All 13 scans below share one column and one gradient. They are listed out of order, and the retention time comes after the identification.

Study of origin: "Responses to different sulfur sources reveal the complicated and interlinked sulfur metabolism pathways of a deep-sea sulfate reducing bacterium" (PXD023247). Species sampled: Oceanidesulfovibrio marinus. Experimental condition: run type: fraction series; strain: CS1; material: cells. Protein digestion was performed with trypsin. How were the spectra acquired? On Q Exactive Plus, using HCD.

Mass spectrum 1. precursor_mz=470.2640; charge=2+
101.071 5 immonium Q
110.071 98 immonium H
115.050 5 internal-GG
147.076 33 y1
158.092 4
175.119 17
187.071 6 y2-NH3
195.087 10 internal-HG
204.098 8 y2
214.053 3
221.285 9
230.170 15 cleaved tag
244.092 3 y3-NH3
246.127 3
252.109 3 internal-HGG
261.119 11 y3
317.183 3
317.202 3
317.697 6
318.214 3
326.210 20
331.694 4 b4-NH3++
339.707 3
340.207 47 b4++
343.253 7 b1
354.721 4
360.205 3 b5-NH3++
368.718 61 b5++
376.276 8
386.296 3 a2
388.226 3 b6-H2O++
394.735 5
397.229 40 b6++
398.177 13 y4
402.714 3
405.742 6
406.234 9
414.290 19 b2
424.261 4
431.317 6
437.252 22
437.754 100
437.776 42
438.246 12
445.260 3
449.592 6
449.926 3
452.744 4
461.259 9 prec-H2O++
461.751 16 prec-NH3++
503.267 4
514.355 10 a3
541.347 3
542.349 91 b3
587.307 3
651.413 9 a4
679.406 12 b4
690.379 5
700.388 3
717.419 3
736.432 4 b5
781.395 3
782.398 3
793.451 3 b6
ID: [TMT6plex]-LAQHGGQ
Confidence: firm
Recorded at 8.2 min

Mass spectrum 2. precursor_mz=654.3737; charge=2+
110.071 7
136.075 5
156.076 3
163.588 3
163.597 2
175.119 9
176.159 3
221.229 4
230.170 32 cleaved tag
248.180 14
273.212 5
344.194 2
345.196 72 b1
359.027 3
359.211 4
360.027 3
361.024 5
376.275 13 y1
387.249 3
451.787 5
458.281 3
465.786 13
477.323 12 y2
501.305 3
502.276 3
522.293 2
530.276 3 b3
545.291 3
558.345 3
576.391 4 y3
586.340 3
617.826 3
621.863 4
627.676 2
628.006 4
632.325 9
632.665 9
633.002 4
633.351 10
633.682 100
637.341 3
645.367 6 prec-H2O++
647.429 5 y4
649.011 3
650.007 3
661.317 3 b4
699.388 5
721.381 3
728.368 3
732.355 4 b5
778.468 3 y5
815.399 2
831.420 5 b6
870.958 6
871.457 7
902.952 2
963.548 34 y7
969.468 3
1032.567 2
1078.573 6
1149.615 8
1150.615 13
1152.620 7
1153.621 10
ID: [TMT6plex]-N[Deamidated]GQMAVTK[TMT6plex]
Confidence: firm
Recorded at 20.8 min

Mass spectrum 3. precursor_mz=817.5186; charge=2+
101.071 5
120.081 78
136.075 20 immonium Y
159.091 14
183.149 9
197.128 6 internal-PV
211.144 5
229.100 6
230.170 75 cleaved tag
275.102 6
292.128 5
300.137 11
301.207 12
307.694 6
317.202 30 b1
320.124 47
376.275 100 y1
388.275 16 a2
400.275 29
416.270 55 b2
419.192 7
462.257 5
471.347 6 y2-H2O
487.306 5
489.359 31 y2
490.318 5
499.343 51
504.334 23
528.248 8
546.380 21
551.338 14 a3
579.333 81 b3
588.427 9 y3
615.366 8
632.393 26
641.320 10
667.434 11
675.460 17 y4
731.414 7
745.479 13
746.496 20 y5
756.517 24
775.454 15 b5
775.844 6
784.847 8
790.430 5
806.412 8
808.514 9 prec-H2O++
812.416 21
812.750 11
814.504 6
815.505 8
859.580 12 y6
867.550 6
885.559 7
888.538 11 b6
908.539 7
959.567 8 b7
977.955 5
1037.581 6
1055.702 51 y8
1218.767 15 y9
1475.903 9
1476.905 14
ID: [TMT6plex]-SVYPVLASVLK[TMT6plex]
Confidence: firm
Recorded at 55.0 min

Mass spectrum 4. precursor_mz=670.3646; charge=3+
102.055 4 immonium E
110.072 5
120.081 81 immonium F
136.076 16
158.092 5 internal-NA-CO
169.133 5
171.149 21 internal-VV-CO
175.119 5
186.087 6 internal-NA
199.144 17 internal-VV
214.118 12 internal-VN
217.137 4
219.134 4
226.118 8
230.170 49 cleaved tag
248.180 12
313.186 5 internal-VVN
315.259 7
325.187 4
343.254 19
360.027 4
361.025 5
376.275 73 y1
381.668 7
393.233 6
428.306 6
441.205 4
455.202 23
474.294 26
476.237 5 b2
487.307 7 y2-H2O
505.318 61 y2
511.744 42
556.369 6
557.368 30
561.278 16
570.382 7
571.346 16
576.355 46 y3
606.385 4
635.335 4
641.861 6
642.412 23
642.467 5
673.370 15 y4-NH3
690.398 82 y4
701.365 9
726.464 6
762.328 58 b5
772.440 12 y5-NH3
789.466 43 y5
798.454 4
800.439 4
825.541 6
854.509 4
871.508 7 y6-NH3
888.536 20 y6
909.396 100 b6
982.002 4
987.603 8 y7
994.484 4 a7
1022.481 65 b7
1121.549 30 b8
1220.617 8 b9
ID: [TMT6plex]-MDNGDFIVVVNAEK[TMT6plex]
Confidence: firm
Recorded at 46.7 min

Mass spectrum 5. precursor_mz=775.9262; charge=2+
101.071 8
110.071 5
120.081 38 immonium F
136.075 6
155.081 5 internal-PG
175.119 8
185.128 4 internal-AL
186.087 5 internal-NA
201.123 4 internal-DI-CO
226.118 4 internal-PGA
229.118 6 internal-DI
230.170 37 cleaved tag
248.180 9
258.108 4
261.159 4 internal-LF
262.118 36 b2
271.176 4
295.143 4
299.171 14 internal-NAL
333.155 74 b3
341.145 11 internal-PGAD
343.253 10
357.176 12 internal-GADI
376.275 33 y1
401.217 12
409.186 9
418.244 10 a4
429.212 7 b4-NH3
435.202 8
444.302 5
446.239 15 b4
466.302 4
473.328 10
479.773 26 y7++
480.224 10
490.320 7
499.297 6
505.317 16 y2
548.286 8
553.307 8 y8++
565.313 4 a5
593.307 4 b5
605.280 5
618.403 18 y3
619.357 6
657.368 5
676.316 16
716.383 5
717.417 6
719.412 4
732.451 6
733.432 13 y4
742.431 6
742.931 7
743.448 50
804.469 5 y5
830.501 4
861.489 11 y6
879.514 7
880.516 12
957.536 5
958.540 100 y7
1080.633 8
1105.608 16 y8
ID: FNALFPGADIEK[TMT6plex]
Confidence: firm
Recorded at 44.2 min

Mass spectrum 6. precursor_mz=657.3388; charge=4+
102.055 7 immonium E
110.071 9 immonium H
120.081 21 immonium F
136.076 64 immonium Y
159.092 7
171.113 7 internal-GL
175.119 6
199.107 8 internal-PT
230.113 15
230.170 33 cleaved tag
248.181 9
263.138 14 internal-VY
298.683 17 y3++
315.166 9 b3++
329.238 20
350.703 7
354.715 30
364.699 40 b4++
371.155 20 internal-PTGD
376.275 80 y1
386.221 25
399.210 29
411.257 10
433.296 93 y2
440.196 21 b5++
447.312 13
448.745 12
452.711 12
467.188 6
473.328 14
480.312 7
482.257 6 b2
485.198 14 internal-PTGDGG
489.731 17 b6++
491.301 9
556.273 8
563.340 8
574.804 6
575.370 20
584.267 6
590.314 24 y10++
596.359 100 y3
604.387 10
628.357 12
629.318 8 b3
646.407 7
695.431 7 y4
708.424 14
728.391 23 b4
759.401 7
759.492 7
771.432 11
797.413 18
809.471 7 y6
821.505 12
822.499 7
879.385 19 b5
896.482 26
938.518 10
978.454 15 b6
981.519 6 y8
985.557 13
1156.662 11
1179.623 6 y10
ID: [TMT6plex]-HDFVC[Trioxidation]VIEGGLPTGDGGVYGK[TMT6plex]
Confidence: good
Recorded at 52.6 min

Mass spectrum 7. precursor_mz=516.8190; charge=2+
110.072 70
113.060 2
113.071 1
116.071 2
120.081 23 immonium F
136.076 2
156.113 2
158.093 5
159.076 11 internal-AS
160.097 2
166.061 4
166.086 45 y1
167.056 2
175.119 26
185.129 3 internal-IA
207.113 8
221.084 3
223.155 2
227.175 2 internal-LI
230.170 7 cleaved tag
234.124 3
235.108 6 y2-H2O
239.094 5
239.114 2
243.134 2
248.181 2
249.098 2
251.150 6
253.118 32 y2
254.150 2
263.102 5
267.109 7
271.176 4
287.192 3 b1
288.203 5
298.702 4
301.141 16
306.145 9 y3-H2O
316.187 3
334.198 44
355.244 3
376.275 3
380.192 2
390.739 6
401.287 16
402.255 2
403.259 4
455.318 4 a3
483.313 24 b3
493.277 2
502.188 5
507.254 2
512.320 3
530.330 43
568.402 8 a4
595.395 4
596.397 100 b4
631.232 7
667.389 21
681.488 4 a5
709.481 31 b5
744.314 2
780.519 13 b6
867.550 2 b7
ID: [TMT6plex]-GPVLIASF
Confidence: firm
Recorded at 54.3 min

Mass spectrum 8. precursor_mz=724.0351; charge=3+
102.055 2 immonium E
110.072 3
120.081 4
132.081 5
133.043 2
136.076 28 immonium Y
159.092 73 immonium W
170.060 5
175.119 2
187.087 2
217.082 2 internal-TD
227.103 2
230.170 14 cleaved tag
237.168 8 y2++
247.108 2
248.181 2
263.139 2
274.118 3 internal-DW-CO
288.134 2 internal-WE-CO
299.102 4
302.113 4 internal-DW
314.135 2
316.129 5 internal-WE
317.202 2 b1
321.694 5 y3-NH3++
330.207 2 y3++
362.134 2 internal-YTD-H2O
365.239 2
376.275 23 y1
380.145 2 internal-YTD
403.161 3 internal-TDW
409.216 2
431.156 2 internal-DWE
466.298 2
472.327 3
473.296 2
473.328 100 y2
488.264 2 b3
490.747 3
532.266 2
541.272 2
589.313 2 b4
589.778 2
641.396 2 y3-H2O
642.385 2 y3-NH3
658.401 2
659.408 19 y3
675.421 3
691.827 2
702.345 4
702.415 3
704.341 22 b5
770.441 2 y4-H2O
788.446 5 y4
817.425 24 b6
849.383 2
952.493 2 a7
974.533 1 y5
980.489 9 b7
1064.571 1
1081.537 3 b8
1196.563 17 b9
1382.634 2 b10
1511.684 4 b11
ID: [TMT6plex]-SGNTDLYTDWEWPK[TMT6plex]
Confidence: firm
Recorded at 47.6 min

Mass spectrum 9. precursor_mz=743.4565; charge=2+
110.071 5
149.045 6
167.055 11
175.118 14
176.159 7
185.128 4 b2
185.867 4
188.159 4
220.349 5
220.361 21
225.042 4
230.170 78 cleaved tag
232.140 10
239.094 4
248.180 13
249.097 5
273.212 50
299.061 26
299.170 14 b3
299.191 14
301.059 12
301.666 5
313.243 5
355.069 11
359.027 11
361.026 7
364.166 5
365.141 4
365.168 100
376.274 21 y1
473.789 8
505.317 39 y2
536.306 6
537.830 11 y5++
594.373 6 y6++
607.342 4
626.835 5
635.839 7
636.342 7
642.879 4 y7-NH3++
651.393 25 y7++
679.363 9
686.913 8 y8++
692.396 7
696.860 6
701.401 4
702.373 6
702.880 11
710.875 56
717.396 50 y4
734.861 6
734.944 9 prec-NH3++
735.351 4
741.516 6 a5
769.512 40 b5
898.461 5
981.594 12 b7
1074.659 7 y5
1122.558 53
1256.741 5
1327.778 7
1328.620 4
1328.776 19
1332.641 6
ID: IANIK[TMT6plex]PDEK[TMT6plex]
Confidence: firm
Recorded at 18.5 min

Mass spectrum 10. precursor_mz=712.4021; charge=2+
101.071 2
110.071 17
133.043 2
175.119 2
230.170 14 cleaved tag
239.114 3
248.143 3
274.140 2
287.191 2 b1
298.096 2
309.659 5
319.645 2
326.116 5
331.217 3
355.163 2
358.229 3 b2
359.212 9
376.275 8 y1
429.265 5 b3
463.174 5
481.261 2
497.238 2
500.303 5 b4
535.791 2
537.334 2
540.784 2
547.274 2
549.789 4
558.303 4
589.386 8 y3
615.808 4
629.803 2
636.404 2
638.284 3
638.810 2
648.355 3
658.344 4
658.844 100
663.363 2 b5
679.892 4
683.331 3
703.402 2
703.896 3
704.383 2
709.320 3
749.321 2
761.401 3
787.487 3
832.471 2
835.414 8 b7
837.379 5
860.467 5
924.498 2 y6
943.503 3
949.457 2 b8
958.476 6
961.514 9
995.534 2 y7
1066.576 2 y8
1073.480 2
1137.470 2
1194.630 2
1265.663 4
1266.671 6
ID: [TMT6plex]-GAAAYGDNVK[TMT6plex]
Confidence: firm
Recorded at 18.9 min

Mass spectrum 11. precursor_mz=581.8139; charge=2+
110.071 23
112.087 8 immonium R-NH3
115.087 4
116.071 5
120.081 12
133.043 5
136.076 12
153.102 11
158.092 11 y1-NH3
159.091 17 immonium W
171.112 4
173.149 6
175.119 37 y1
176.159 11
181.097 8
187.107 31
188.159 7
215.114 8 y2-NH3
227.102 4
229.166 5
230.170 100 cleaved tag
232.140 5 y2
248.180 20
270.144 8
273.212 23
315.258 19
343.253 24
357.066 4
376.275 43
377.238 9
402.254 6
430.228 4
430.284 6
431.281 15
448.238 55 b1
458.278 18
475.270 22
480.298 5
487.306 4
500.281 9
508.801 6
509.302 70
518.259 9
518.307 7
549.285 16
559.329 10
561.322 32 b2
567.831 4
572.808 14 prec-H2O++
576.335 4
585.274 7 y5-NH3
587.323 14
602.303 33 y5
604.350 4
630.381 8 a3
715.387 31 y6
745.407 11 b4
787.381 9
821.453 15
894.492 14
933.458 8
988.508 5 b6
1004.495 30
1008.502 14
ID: [TMT6plex]-W[Dioxidation]IPSWGR
Confidence: good
Recorded at 32.9 min

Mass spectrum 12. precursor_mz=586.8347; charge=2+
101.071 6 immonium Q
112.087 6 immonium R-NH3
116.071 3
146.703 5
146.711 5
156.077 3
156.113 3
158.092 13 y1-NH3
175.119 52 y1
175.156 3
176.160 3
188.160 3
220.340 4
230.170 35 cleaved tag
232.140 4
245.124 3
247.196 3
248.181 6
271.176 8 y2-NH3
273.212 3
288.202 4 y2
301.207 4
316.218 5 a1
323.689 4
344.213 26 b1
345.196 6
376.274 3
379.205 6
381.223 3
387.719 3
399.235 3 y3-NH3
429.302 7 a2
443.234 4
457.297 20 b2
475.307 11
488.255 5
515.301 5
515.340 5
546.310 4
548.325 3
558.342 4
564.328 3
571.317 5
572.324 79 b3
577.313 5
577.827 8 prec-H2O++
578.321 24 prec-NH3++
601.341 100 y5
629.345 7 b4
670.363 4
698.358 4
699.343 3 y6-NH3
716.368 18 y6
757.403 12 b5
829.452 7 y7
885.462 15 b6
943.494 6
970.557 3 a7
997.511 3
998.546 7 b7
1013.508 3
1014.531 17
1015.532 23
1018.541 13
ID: [TMT6plex]-NLN[Deamidated]GQQLR
Confidence: firm
Recorded at 16.7 min

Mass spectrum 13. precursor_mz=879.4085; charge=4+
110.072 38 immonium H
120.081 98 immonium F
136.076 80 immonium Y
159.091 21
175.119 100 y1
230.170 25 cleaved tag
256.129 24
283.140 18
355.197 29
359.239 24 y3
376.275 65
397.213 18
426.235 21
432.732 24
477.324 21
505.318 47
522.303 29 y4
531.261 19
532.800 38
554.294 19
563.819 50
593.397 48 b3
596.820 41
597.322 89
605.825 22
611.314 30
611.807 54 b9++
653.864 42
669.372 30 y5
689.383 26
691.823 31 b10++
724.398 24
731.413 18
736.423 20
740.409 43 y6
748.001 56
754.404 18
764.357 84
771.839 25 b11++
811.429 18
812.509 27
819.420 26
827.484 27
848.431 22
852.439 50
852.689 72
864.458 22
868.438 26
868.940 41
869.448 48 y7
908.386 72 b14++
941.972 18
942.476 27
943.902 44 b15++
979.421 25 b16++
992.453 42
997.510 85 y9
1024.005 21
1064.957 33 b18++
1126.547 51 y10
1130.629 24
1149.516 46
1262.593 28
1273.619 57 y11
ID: [TMT6plex]-ILHPDC[Carbamidomethyl]AGEC[Carbamidomethyl]C[Carbamidomethyl]SADAAGNLFEGAEAFYALR
Confidence: firm
Recorded at 53.1 min